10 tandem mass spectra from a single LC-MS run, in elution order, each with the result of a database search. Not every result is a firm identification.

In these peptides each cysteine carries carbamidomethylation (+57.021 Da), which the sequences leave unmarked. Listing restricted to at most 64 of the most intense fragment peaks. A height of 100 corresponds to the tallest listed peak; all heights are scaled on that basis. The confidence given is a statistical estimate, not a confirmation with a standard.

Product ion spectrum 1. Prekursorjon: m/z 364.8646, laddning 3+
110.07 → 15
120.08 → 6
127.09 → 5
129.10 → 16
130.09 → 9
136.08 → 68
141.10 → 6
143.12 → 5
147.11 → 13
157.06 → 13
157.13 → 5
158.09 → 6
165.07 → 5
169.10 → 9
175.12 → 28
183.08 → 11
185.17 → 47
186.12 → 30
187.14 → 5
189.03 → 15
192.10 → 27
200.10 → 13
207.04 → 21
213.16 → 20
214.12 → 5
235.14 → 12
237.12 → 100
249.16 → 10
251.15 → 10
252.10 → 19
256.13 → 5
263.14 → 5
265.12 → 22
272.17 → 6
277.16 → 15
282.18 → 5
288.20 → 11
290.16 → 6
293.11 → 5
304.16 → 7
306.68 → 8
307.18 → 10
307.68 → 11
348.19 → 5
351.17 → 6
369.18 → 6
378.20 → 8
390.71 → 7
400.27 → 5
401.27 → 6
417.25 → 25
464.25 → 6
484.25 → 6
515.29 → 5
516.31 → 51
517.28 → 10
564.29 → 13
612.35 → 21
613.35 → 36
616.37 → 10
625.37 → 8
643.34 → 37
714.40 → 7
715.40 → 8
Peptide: AAGIHPEEIR (highly likely, 90%)
Measured neutral mass: 1091.572 Da
Order taken from the database: A1-G3, P6-E7
Fragment ions:
110.07 → 15 immonium H
120.08 → 6 ?
127.09 → 5 ?
129.10 → 16 ?
130.09 → 9 ?
136.08 → 68 ?
141.10 → 6 ?
143.12 → 5 ?
147.11 → 13 ?
157.06 → 13 ?
157.13 → 5 ?
158.09 → 6 y1-NH3
165.07 → 5 ?
169.10 → 9 ?
175.12 → 28 y1
183.08 → 11 ?
185.17 → 47 ?
186.12 → 30 ?
187.14 → 5 ?
189.03 → 15 ?
192.10 → 27 ?
200.10 → 13 b3
207.04 → 21 ?
213.16 → 20 ?
214.12 → 5 ?
235.14 → 12 ?
237.12 → 100 ?
249.16 → 10 ?
251.15 → 10 ?
252.10 → 19 ?
256.13 → 5 ?
263.14 → 5 ?
265.12 → 22 ?
272.17 → 6 ?
277.16 → 15 ?
282.18 → 5 ?
288.20 → 11 y2
290.16 → 6 ?
293.11 → 5 ?
304.16 → 7 ?
306.68 → 8 ?
307.18 → 10 ?
307.68 → 11 ?
348.19 → 5 ?
351.17 → 6 ?
369.18 → 6 ?
378.20 → 8 ?
390.71 → 7 y6^2+
400.27 → 5 ?
401.27 → 6 ?
417.25 → 25 y3
464.25 → 6 ?
484.25 → 6 ?
515.29 → 5 ?
516.31 → 51 ?
517.28 → 10 ?
564.29 → 13 ?
612.35 → 21 ?
613.35 → 36 ?
616.37 → 10 ?
625.37 → 8 ?
643.34 → 37 y5
714.40 → 7 ?
715.40 → 8 ?

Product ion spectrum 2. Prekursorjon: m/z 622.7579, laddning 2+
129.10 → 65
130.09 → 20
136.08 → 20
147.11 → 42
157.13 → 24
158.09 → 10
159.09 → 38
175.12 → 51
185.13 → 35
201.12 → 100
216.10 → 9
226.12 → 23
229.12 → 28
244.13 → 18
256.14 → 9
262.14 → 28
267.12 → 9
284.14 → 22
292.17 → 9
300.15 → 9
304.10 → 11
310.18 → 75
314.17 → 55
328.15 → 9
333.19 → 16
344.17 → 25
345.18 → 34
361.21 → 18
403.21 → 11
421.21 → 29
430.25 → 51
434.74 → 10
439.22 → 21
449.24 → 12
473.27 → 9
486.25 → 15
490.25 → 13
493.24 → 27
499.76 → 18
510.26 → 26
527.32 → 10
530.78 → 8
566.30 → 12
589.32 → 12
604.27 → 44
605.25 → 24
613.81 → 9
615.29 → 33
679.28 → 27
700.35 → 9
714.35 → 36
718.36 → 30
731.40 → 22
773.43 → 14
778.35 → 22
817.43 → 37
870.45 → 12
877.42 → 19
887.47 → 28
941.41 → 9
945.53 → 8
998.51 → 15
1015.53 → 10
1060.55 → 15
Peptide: GDMYVEM[Oxidation]GGNR (highly likely, 90%)
Measured neutral mass: 1243.501 Da
Order taken from the database: G1-M3, E6-M7, G8-N10
Fragment ions:
129.10 → 65 ?
130.09 → 20 ?
136.08 → 20 immonium Y
147.11 → 42 ?
157.13 → 24 ?
158.09 → 10 y1-NH3
159.09 → 38 ?
175.12 → 51 y1
185.13 → 35 ?
201.12 → 100 ?
216.10 → 9 ?
226.12 → 23 ?
229.12 → 28 ?
244.13 → 18 ?
256.14 → 9 ?
262.14 → 28 ?
267.12 → 9 ?
284.14 → 22 ?
292.17 → 9 ?
300.15 → 9 ?
304.10 → 11 b3
310.18 → 75 ?
314.17 → 55 ?
328.15 → 9 ?
333.19 → 16 ?
344.17 → 25 ?
345.18 → 34 ?
361.21 → 18 ?
403.21 → 11 y4
421.21 → 29 ?
430.25 → 51 ?
434.74 → 10 ?
439.22 → 21 ?
449.24 → 12 ?
473.27 → 9 ?
486.25 → 15 y5-CH4SO
490.25 → 13 ?
493.24 → 27 ?
499.76 → 18 ?
510.26 → 26 ?
527.32 → 10 ?
530.78 → 8 ?
566.30 → 12 ?
589.32 → 12 ?
604.27 → 44 ?
605.25 → 24 ?
613.81 → 9 ?
615.29 → 33 y6-CH4SO
679.28 → 27 y6
700.35 → 9 ?
714.35 → 36 y7-CH4SO
718.36 → 30 ?
731.40 → 22 ?
773.43 → 14 ?
778.35 → 22 y7
817.43 → 37 ?
870.45 → 12 ?
877.42 → 19 y8-CH4SO
887.47 → 28 ?
941.41 → 9 y8
945.53 → 8 ?
998.51 → 15 ?
1015.53 → 10 ?
1060.55 → 15 ?
Looks chimeric with: DLQNTNKPWK (2+), giving y1 147.11, b2 229.12, y2 333.19, y3 430.25, y6 773.43, y7 887.47, y8 1015.53

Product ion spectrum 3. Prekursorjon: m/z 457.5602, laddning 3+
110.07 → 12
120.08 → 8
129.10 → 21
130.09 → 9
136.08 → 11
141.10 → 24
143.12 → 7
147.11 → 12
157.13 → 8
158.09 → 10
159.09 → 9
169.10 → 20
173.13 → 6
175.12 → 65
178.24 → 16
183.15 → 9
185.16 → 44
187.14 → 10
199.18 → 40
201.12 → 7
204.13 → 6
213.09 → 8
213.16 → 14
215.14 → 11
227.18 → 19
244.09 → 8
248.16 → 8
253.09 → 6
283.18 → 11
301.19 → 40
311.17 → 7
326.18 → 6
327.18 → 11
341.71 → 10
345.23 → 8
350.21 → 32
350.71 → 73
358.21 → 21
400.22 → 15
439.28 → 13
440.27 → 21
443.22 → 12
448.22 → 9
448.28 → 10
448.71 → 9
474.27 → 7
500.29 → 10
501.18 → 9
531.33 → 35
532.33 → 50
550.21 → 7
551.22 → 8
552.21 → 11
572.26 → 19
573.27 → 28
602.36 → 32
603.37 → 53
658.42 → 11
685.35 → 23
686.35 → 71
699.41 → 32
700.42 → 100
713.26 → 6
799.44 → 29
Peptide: DHM[Oxidation]TPDPITVTK (highly likely, 90%)
Measured neutral mass: 1369.659 Da
Order taken from the database: D1-H2, M3-T4, P5-D6, P7-I8, T9-V10
Fragment ions:
110.07 → 12 immonium H
120.08 → 8 ?
129.10 → 21 y1-H2O
130.09 → 9 y1-NH3
136.08 → 11 ?
141.10 → 24 ?
143.12 → 7 ?
147.11 → 12 y1
157.13 → 8 ?
158.09 → 10 ?
159.09 → 9 ?
169.10 → 20 ?
173.13 → 6 ?
175.12 → 65 ?
178.24 → 16 ?
183.15 → 9 ?
185.16 → 44 ?
187.14 → 10 ?
199.18 → 40 ?
201.12 → 7 ?
204.13 → 6 ?
213.09 → 8 ?
213.16 → 14 ?
215.14 → 11 ?
227.18 → 19 ?
244.09 → 8 ?
248.16 → 8 y2
253.09 → 6 b2
283.18 → 11 ?
301.19 → 40 ?
311.17 → 7 ?
326.18 → 6 ?
327.18 → 11 ?
341.71 → 10 ?
345.23 → 8 ?
350.21 → 32 ?
350.71 → 73 ?
358.21 → 21 ?
400.22 → 15 ?
439.28 → 13 ?
440.27 → 21 ?
443.22 → 12 ?
448.22 → 9 ?
448.28 → 10 y4
448.71 → 9 ?
474.27 → 7 ?
500.29 → 10 ?
501.18 → 9 b4
531.33 → 35 ?
532.33 → 50 ?
550.21 → 7 ?
551.22 → 8 ?
552.21 → 11 ?
572.26 → 19 ?
573.27 → 28 ?
602.36 → 32 ?
603.37 → 53 ?
658.42 → 11 y6
685.35 → 23 ?
686.35 → 71 ?
699.41 → 32 ?
700.42 → 100 ?
713.26 → 6 b6
799.44 → 29 ?

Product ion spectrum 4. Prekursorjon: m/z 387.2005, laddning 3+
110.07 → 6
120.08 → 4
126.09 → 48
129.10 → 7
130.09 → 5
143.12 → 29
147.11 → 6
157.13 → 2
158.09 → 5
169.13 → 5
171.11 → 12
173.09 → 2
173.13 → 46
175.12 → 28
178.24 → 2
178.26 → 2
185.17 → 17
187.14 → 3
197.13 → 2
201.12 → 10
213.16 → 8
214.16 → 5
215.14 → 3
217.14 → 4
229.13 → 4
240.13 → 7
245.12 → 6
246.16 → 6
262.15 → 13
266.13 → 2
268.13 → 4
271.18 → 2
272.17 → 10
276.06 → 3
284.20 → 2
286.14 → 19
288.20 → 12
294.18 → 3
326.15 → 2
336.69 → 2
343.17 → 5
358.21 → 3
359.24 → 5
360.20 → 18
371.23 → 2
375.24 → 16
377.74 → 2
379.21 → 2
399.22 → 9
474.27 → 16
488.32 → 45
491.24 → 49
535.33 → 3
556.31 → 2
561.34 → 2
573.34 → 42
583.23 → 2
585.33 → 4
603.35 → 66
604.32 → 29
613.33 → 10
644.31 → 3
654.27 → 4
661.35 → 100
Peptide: LCDVHAAVFK (highly likely, 90%)
Measured neutral mass: 1158.580 Da
Order taken from the database: L1-V4, H5-A7
Fragment ions:
110.07 → 6 immonium H
120.08 → 4 immonium F
126.09 → 48 ?
129.10 → 7 y1-H2O
130.09 → 5 y1-NH3
143.12 → 29 ?
147.11 → 6 y1
157.13 → 2 ?
158.09 → 5 ?
169.13 → 5 ?
171.11 → 12 ?
173.09 → 2 ?
173.13 → 46 ?
175.12 → 28 ?
178.24 → 2 ?
178.26 → 2 ?
185.17 → 17 ?
187.14 → 3 ?
197.13 → 2 y3^2+
201.12 → 10 ?
213.16 → 8 ?
214.16 → 5 ?
215.14 → 3 ?
217.14 → 4 ?
229.13 → 4 ?
240.13 → 7 ?
245.12 → 6 ?
246.16 → 6 ?
262.15 → 13 ?
266.13 → 2 ?
268.13 → 4 ?
271.18 → 2 ?
272.17 → 10 ?
276.06 → 3 ?
284.20 → 2 ?
286.14 → 19 ?
288.20 → 12 ?
294.18 → 3 y2
326.15 → 2 ?
336.69 → 2 y6^2+
343.17 → 5 ?
358.21 → 3 ?
359.24 → 5 ?
360.20 → 18 ?
371.23 → 2 ?
375.24 → 16 ?
377.74 → 2 ?
379.21 → 2 ?
399.22 → 9 ?
474.27 → 16 ?
488.32 → 45 ?
491.24 → 49 ?
535.33 → 3 ?
556.31 → 2 ?
561.34 → 2 ?
573.34 → 42 ?
583.23 → 2 ?
585.33 → 4 ?
603.35 → 66 ?
604.32 → 29 ?
613.33 → 10 ?
644.31 → 3 ?
654.27 → 4 ?
661.35 → 100 ?
Looks chimeric with: LGLMNAR (2+), giving b2 171.11, y1 175.12, y2 246.16, b3 284.20, y3 360.20, y4 491.24, y5 604.32, y6 661.35

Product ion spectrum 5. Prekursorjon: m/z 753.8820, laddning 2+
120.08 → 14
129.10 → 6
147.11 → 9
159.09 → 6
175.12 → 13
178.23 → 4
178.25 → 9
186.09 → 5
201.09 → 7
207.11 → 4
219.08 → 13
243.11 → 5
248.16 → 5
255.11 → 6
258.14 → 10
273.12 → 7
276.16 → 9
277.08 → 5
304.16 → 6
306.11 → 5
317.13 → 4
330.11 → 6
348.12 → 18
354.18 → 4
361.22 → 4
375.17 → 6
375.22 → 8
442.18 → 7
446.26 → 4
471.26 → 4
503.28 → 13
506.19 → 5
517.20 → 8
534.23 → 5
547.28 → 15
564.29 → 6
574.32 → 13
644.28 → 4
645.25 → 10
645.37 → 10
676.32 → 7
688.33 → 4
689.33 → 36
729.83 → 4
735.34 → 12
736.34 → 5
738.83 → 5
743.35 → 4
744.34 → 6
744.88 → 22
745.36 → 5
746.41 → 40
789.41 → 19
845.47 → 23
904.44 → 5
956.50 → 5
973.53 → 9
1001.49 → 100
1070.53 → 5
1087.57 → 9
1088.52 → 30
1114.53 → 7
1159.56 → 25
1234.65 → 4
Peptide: QGSFNQVTAAGAVEK (almost certain, 99%)
Measured neutral mass: 1505.749 Da
Order taken from the database: Q1-G2, T8-A9
Fragment ions:
120.08 → 14 immonium F
129.10 → 6 y1-H2O
147.11 → 9 y1
159.09 → 6 ?
175.12 → 13 ?
178.23 → 4 ?
178.25 → 9 ?
186.09 → 5 b2
201.09 → 7 ?
207.11 → 4 ?
219.08 → 13 ?
243.11 → 5 ?
248.16 → 5 ?
255.11 → 6 b3-H2O
258.14 → 10 y2-H2O
273.12 → 7 b3
276.16 → 9 y2
277.08 → 5 ?
304.16 → 6 ?
306.11 → 5 ?
317.13 → 4 ?
330.11 → 6 ?
348.12 → 18 ?
354.18 → 4 ?
361.22 → 4 ?
375.17 → 6 ?
375.22 → 8 y3
442.18 → 7 ?
446.26 → 4 y4
471.26 → 4 ?
503.28 → 13 y5
506.19 → 5 ?
517.20 → 8 b5-NH3
534.23 → 5 b5
547.28 → 15 ?
564.29 → 6 ?
574.32 → 13 y6
644.28 → 4 b6-H2O
645.25 → 10 ?
645.37 → 10 ?
676.32 → 7 ?
688.33 → 4 ?
689.33 → 36 ?
729.83 → 4 ?
735.34 → 12 ?
736.34 → 5 ?
738.83 → 5 ?
743.35 → 4 b7-H2O
744.34 → 6 b7-NH3
744.88 → 22 precursor-H2O^2+
745.36 → 5 precursor-NH3^2+
746.41 → 40 y8
789.41 → 19 ?
845.47 → 23 y9
904.44 → 5 ?
956.50 → 5 y10-NH3
973.53 → 9 y10
1001.49 → 100 ?
1070.53 → 5 ?
1087.57 → 9 y11
1088.52 → 30 ?
1114.53 → 7 b12-H2O
1159.56 → 25 ?
1234.65 → 4 y12
Looks chimeric with: AEM[Oxidation]ASPDLEGEVSR (2+), giving y1 175.12, b2 201.09, b3 348.12, y3 361.22, y5 547.28, y6 676.32, y7 789.41, y8 904.44, y9 1001.49, y10 1088.52, y11 1159.56

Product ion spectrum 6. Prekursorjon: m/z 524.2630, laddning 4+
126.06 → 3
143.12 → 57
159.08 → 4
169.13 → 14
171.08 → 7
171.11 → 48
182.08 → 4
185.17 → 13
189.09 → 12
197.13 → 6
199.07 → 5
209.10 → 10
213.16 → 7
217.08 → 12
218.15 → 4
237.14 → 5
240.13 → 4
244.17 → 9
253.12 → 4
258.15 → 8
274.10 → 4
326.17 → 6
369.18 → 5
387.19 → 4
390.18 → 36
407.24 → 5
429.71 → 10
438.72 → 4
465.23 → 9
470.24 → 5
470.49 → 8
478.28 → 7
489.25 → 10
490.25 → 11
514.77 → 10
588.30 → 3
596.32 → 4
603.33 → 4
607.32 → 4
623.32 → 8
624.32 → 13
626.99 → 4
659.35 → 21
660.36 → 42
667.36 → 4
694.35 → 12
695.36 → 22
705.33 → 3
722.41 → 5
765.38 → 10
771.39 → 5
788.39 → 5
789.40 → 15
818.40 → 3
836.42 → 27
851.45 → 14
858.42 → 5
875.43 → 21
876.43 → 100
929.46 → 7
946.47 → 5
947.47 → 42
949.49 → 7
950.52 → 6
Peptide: ESPEVIHAIEAHHGDVEPK (about even, 60%)
Measured neutral mass: 2093.023 Da
Fragment ions:
126.06 → 3 ?
143.12 → 57 ?
159.08 → 4 ?
169.13 → 14 ?
171.08 → 7 ?
171.11 → 48 ?
182.08 → 4 ?
185.17 → 13 ?
189.09 → 12 a2
197.13 → 6 ?
199.07 → 5 b2-H2O
209.10 → 10 ?
213.16 → 7 ?
217.08 → 12 b2
218.15 → 4 ?
237.14 → 5 ?
240.13 → 4 ?
244.17 → 9 y2
253.12 → 4 ?
258.15 → 8 ?
274.10 → 4 ?
326.17 → 6 ?
369.18 → 5 ?
387.19 → 4 ?
390.18 → 36 ?
407.24 → 5 ?
429.71 → 10 ?
438.72 → 4 ?
465.23 → 9 ?
470.24 → 5 y17^4+
470.49 → 8 y17^4+ iso1
478.28 → 7 ?
489.25 → 10 ?
490.25 → 11 ?
514.77 → 10 ?
588.30 → 3 ?
596.32 → 4 ?
603.33 → 4 ?
607.32 → 4 ?
623.32 → 8 ?
624.32 → 13 ?
626.99 → 4 ?
659.35 → 21 ?
660.36 → 42 ?
667.36 → 4 ?
694.35 → 12 ?
695.36 → 22 ?
705.33 → 3 ?
722.41 → 5 ?
765.38 → 10 ?
771.39 → 5 ?
788.39 → 5 ?
789.40 → 15 ?
818.40 → 3 ?
836.42 → 27 ?
851.45 → 14 ?
858.42 → 5 ?
875.43 → 21 ?
876.43 → 100 ?
929.46 → 7 ?
946.47 → 5 ?
947.47 → 42 ?
949.49 → 7 ?
950.52 → 6 ?

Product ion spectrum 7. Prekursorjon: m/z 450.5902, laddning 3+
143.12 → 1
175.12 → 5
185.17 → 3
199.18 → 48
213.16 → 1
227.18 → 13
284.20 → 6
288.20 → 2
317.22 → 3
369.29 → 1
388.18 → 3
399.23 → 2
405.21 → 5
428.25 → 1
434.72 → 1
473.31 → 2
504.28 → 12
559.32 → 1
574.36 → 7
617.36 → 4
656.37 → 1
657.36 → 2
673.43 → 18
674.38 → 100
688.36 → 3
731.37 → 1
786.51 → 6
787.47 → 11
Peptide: VGLIVHGLDAAER (highly likely, 90%)
Measured neutral mass: 1348.749 Da
Order taken from the database: V1-V5, G7-E12
Fragment ions:
143.12 → 1 ?
175.12 → 5 y1
185.17 → 3 ?
199.18 → 48 ?
213.16 → 1 ?
227.18 → 13 ?
284.20 → 6 ?
288.20 → 2 ?
317.22 → 3 ?
369.29 → 1 ?
388.18 → 3 ?
399.23 → 2 ?
405.21 → 5 ?
428.25 → 1 ?
434.72 → 1 y8^2+
473.31 → 2 ?
504.28 → 12 ?
559.32 → 1 ?
574.36 → 7 ?
617.36 → 4 ?
656.37 → 1 ?
657.36 → 2 ?
673.43 → 18 ?
674.38 → 100 ?
688.36 → 3 ?
731.37 → 1 y7
786.51 → 6 ?
787.47 → 11 ?
Looks chimeric with: LIGLVTER (2+), giving b2 227.18, b3 284.20, y3 405.21, y4 504.28, y5 617.36, y6 674.38, y7 787.47

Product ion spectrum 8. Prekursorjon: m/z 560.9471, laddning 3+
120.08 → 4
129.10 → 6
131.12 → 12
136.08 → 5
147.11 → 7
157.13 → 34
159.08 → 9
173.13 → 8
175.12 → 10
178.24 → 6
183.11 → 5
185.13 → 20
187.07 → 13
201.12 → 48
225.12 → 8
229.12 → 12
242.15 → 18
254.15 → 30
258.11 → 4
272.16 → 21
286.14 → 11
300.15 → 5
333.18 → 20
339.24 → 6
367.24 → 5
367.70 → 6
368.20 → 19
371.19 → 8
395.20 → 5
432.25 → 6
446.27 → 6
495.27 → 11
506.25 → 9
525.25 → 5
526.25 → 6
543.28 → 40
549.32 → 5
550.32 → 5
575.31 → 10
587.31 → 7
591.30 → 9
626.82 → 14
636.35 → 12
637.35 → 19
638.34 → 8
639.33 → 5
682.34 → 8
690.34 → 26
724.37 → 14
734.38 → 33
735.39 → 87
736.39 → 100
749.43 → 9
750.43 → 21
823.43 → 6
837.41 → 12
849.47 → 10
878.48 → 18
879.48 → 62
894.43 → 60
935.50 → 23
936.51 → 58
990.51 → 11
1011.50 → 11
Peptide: DAIEAGIGMVHQHFR (highly likely, 90%)
Measured neutral mass: 1679.819 Da
Order taken from the database: D1-A2, G6-I7, G8-M9, Q12-F14
Fragment ions:
120.08 → 4 immonium F
129.10 → 6 ?
131.12 → 12 ?
136.08 → 5 ?
147.11 → 7 ?
157.13 → 34 ?
159.08 → 9 a2
173.13 → 8 ?
175.12 → 10 y1
178.24 → 6 ?
183.11 → 5 ?
185.13 → 20 ?
187.07 → 13 b2
201.12 → 48 ?
225.12 → 8 ?
229.12 → 12 ?
242.15 → 18 ?
254.15 → 30 ?
258.11 → 4 ?
272.16 → 21 a3
286.14 → 11 ?
300.15 → 5 b3
333.18 → 20 ?
339.24 → 6 ?
367.24 → 5 ?
367.70 → 6 ?
368.20 → 19 ?
371.19 → 8 ?
395.20 → 5 ?
432.25 → 6 ?
446.27 → 6 ?
495.27 → 11 ?
506.25 → 9 y8^2+
525.25 → 5 ?
526.25 → 6 ?
543.28 → 40 ?
549.32 → 5 ?
550.32 → 5 ?
575.31 → 10 ?
587.31 → 7 y4
591.30 → 9 y10^2+
626.82 → 14 y11^2+
636.35 → 12 ?
637.35 → 19 ?
638.34 → 8 ?
639.33 → 5 ?
682.34 → 8 y12-H2O^2+
690.34 → 26 ?
724.37 → 14 y5
734.38 → 33 ?
735.39 → 87 ?
736.39 → 100 ?
749.43 → 9 ?
750.43 → 21 ?
823.43 → 6 y6
837.41 → 12 ?
849.47 → 10 ?
878.48 → 18 ?
879.48 → 62 ?
894.43 → 60 ?
935.50 → 23 ?
936.51 → 58 ?
990.51 → 11 ?
1011.50 → 11 y8
Looks chimeric with: DLGFDEIASR (2+), giving b2 229.12, b3 286.14, y4 446.27, y5 575.31, y6 690.34, y7 837.41, y8 894.43

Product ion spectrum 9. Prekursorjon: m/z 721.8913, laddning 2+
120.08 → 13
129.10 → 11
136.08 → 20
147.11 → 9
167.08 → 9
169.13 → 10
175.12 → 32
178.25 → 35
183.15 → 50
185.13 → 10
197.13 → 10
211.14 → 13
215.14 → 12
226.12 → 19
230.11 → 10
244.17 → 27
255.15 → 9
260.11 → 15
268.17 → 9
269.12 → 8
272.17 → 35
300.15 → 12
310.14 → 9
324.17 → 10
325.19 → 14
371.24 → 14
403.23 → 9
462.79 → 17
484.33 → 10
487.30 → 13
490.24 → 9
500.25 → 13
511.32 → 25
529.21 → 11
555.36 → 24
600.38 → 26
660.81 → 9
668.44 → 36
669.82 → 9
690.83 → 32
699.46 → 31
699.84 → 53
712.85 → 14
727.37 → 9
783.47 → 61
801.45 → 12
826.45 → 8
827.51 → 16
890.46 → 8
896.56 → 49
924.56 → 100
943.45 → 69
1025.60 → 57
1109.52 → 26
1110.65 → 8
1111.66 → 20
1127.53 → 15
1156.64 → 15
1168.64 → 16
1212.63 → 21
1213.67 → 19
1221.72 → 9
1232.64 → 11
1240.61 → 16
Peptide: AGTGMEIDIALVPR (almost certain, 99%)
Measured neutral mass: 1441.768 Da
Order taken from the database: A1-T3
Fragment ions:
120.08 → 13 ?
129.10 → 11 ?
136.08 → 20 ?
147.11 → 9 ?
167.08 → 9 ?
169.13 → 10 ?
175.12 → 32 y1
178.25 → 35 ?
183.15 → 50 ?
185.13 → 10 ?
197.13 → 10 ?
211.14 → 13 ?
215.14 → 12 ?
226.12 → 19 ?
230.11 → 10 b3
244.17 → 27 ?
255.15 → 9 y2-NH3
260.11 → 15 ?
268.17 → 9 ?
269.12 → 8 b4-H2O
272.17 → 35 y2
300.15 → 12 int. DIA
310.14 → 9 ?
324.17 → 10 ?
325.19 → 14 ?
371.24 → 14 y3
403.23 → 9 ?
462.79 → 17 ?
484.33 → 10 y4
487.30 → 13 ?
490.24 → 9 ?
500.25 → 13 ?
511.32 → 25 ?
529.21 → 11 b6-H2O
555.36 → 24 y5
600.38 → 26 ?
660.81 → 9 ?
668.44 → 36 y6
669.82 → 9 ?
690.83 → 32 ?
699.46 → 31 ?
699.84 → 53 ?
712.85 → 14 ?
727.37 → 9 ?
783.47 → 61 y7
801.45 → 12 ?
826.45 → 8 ?
827.51 → 16 ?
890.46 → 8 ?
896.56 → 49 y8
924.56 → 100 ?
943.45 → 69 ?
1025.60 → 57 y9
1109.52 → 26 ?
1110.65 → 8 ?
1111.66 → 20 ?
1127.53 → 15 ?
1156.64 → 15 y10
1168.64 → 16 ?
1212.63 → 21 ?
1213.67 → 19 y11
1221.72 → 9 ?
1232.64 → 11 ?
1240.61 → 16 ?
Looks chimeric with: IRDDLNTDPSLPQVIAQIR (3+), giving y4 487.30, b4 500.25, y5 600.38, y6 699.46, b6 727.37, y7 827.51, y8 924.56, b8 943.45, b10 1127.53, b11 1240.61

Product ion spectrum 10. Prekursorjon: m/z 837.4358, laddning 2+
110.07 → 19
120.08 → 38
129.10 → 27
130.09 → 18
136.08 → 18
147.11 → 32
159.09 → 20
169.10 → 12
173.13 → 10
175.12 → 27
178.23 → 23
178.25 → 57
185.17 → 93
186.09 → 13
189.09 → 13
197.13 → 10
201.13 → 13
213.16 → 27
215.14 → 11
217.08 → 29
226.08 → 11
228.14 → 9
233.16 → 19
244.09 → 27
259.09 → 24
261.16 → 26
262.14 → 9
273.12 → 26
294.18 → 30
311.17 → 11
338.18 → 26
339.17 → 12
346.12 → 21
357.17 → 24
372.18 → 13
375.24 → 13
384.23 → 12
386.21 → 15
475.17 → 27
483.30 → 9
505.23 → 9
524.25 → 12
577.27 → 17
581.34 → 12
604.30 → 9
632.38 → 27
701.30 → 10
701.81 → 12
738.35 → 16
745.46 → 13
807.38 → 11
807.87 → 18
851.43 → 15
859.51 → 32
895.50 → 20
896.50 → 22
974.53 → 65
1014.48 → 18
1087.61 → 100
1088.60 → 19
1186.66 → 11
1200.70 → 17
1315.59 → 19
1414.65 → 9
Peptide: SEEEIINNLSAVTVR (highly likely, 90%)
Measured neutral mass: 1672.857 Da
Order taken from the database: S1-E2, I5-N7, S10-V12, T13-V14
Fragment ions:
110.07 → 19 ?
120.08 → 38 ?
129.10 → 27 ?
130.09 → 18 ?
136.08 → 18 ?
147.11 → 32 ?
159.09 → 20 ?
169.10 → 12 ?
173.13 → 10 ?
175.12 → 27 y1
178.23 → 23 ?
178.25 → 57 ?
185.17 → 93 ?
186.09 → 13 ?
189.09 → 13 a2
197.13 → 10 ?
201.13 → 13 ?
213.16 → 27 ?
215.14 → 11 ?
217.08 → 29 b2
226.08 → 11 ?
228.14 → 9 ?
233.16 → 19 ?
244.09 → 27 ?
259.09 → 24 ?
261.16 → 26 ?
262.14 → 9 ?
273.12 → 26 ?
294.18 → 30 ?
311.17 → 11 ?
338.18 → 26 ?
339.17 → 12 ?
346.12 → 21 b3
357.17 → 24 ?
372.18 → 13 ?
375.24 → 13 y3
384.23 → 12 ?
386.21 → 15 ?
475.17 → 27 b4
483.30 → 9 ?
505.23 → 9 ?
524.25 → 12 ?
577.27 → 17 ?
581.34 → 12 ?
604.30 → 9 ?
632.38 → 27 y6
701.30 → 10 ?
701.81 → 12 ?
738.35 → 16 ?
745.46 → 13 y7
807.38 → 11 ?
807.87 → 18 ?
851.43 → 15 ?
859.51 → 32 y8
895.50 → 20 ?
896.50 → 22 ?
974.53 → 65 ?
1014.48 → 18 ?
1087.61 → 100 ?
1088.60 → 19 ?
1186.66 → 11 ?
1200.70 → 17 ?
1315.59 → 19 ?
1414.65 → 9 ?

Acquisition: Sample source (organism): Moorella thermoacetica ATCC 39073. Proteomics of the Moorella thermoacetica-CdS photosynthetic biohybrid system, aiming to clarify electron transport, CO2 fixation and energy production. Conditions of this sample: strain: ATCC 39073. Proteins were proteolysed with trypsin. Instrument: Orbitrap Fusion Lumos (fragmentation by HCD).